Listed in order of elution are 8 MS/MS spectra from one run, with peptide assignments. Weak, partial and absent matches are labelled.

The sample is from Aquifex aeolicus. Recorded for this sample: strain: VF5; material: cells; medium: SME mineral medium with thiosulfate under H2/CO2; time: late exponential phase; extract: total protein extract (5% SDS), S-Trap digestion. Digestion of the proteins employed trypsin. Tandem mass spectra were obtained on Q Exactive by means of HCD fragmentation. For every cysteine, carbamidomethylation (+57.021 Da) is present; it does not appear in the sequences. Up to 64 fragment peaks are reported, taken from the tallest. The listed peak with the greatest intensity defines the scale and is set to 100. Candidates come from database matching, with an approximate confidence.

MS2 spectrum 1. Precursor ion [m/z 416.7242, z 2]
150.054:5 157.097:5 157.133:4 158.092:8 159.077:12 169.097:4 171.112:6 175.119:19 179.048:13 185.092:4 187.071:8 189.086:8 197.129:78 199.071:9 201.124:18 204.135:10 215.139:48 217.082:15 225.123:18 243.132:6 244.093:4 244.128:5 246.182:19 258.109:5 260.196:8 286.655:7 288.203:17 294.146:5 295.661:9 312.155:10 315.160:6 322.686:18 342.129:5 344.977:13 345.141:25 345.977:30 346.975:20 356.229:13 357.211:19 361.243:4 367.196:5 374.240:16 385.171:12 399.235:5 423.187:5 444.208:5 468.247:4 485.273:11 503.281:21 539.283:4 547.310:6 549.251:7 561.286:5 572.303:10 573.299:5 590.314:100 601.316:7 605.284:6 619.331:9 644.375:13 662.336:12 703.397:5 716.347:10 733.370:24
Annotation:
  246.182 y(2)
  374.240 y(3)
  503.281 y(4)
  590.314 y(5)
  295.661 y(5)++
  703.397 y(6)
  243.132 b(2)
  356.229 y(3)-H2O
  357.211 y(3)-NH3
  485.273 y(4)-H2O
  572.303 y(5)-H2O
  286.655 y(5)-H2O++
  225.123 b(2)-H2O
  312.155 b(3)-H2O
  215.139 a(2)
  345.141 internal-SEQ
  444.208 internal-SEQV
Call: ELSEQVK
Conf.: 0.90
Next best: none in contention

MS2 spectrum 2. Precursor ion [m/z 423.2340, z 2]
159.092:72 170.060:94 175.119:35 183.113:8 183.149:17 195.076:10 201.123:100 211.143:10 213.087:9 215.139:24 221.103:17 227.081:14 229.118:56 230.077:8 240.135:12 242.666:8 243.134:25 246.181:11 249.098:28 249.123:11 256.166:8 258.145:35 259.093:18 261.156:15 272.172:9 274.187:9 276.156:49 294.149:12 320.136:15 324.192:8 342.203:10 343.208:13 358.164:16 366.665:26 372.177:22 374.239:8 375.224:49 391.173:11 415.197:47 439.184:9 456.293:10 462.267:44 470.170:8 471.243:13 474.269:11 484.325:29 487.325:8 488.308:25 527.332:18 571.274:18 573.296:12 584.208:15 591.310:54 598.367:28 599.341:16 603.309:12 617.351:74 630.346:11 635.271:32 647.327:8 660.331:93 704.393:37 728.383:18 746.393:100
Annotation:
  276.156 y(2)
  375.224 y(3)
  488.308 y(4)
  617.351 y(5)
  746.393 y(6)
  229.118 b(2)
  358.164 b(3)
  471.243 b(4)
  258.145 y(2)-H2O
  599.341 y(5)-H2O
  728.383 y(6)-H2O
  201.123 a(2)
  324.192 internal-EIV-H2O
  342.203 internal-EIV
  372.177 internal-EEI
Call: VEEIVEK
Conf.: 0.85
Next best: none in contention

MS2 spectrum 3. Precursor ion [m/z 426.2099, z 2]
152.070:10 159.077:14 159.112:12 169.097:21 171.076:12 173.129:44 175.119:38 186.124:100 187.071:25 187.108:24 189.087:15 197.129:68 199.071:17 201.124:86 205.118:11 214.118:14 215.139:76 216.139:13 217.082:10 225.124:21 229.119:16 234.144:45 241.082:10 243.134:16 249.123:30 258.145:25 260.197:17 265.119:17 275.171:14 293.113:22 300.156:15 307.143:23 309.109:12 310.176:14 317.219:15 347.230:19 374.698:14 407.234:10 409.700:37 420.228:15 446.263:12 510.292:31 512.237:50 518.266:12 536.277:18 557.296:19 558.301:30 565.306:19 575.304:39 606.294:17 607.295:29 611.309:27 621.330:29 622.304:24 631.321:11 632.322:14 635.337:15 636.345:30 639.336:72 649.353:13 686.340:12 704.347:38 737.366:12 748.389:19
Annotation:
  260.197 y(2)
  317.219 y(3)
  446.263 y(4)
  575.304 y(5)
  704.347 y(6)
  557.296 y(5)-H2O
  686.340 y(6)-H2O
  249.123 a(2)
Call: FEEEGIK
Conf.: 0.90
Next best: none in contention

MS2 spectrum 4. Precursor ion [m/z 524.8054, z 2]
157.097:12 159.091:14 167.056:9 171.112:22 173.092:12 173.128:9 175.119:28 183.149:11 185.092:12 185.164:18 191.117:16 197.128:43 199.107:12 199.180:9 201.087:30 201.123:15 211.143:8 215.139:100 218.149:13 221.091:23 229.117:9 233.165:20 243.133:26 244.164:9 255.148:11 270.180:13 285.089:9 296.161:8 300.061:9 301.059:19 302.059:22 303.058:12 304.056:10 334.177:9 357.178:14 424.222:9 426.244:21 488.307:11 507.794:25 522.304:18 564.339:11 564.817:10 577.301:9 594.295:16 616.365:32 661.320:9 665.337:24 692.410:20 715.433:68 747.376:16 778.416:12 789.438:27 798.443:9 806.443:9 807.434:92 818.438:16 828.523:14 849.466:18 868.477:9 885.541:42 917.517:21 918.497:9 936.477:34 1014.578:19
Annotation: none made
Call: unassigned

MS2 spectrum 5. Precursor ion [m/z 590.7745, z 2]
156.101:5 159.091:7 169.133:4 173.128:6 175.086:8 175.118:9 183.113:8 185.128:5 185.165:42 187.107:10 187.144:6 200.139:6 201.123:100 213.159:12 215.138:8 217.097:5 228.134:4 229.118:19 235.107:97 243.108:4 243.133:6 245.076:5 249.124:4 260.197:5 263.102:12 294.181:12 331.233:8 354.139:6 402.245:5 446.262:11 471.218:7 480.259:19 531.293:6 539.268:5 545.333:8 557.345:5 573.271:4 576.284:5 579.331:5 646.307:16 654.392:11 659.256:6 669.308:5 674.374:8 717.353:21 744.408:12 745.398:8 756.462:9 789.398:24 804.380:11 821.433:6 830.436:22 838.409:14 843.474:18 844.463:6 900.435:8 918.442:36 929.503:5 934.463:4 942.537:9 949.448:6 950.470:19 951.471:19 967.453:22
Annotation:
  260.197 y(2)
  331.233 y(3)
  446.262 y(4)
  545.333 y(5)
  674.374 y(6)
  789.398 y(7)
  918.442 y(8)
  263.102 b(2)
  900.435 y(8)-H2O
  235.107 a(2)
Call: DFEDEVDALK
Conf.: 0.95
Next best: none in contention

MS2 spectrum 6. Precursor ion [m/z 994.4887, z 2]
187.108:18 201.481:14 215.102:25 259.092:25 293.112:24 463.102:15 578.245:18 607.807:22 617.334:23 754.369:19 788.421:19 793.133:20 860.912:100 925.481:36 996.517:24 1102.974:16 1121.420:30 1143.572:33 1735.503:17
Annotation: none made
Call: none found

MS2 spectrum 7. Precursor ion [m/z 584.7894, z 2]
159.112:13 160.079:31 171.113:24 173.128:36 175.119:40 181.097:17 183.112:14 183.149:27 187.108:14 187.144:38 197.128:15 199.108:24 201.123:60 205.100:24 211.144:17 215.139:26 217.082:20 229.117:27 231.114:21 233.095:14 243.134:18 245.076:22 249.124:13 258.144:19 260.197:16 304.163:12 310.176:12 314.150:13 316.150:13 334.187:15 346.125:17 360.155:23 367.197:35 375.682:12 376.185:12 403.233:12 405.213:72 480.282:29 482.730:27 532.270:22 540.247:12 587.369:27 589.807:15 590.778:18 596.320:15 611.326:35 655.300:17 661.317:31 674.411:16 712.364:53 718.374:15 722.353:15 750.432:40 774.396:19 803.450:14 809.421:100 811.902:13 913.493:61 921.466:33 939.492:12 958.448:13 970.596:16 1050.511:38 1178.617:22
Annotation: none made
Call: not identified

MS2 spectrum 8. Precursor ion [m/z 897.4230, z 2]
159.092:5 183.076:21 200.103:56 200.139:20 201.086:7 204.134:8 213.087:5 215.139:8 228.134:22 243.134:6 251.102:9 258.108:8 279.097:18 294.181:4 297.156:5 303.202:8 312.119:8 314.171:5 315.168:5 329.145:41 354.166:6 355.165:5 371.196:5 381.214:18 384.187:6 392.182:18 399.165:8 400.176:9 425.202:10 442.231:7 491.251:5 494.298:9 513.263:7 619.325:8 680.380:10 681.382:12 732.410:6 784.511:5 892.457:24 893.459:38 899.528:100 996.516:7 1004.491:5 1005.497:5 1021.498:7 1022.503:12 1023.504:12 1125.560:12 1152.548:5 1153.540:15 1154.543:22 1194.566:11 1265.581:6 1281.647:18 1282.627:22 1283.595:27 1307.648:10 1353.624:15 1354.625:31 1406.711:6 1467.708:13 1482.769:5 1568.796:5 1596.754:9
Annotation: none made
Call: unassigned